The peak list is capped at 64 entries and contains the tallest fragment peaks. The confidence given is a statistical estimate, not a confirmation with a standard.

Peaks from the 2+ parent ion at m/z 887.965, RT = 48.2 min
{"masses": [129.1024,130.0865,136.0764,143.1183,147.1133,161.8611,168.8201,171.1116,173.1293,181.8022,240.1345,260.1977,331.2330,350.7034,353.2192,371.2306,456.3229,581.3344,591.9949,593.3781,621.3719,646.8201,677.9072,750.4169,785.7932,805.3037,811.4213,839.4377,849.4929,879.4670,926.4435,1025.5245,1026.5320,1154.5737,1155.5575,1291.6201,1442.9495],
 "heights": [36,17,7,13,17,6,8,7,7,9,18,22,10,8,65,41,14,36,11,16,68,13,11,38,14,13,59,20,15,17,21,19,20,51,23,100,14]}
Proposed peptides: {"GISLLHEVDTQ(deam)YSALK": 0.99}
Chemical formula: C79H127N19O27 | Intensity explained: 81% | Bonds covered: 11 of 15 | Protein's organism: Homo sapiens
Peaks accounted for: y1 147.11 | y2 260.20 | y3 331.23 | y5 581.33 | y7 811.42 | y8 926.44 | y9 1025.52 | y10 1154.57 | y11 1291.62 | b2 171.11 | b4 371.23 | b6 621.37 | b7 750.42 | b8 849.49 | y1-H2O 129.10 | y1-NH3 130.09 | b3-H2O 240.13 | b4-H2O 353.22 | a2 143.12 | a6 593.38 | p-NH3++ 879.47 | immonium Y 136.08 | y9 isotope 1026.53

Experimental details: The sample was taken from Homo sapiens. Proteins were subjected to digestion with trypsin. Fragmentation method: HCD.